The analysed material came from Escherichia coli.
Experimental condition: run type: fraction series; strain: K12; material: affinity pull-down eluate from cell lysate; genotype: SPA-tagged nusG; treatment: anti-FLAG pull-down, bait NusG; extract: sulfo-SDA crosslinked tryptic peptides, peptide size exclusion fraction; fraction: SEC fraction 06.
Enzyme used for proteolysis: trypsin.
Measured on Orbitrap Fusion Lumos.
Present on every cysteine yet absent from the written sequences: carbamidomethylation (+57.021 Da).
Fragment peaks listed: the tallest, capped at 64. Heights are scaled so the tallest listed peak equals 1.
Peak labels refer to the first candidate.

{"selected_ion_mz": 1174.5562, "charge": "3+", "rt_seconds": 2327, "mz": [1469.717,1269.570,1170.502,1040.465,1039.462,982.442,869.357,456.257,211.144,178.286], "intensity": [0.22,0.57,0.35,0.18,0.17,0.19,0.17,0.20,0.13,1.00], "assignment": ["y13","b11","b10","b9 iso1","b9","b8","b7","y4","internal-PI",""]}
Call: HISCQNEIGMVPISEEEVTQEDVENVVHTAK [toss-up]
Observed mass: 3520.647 Da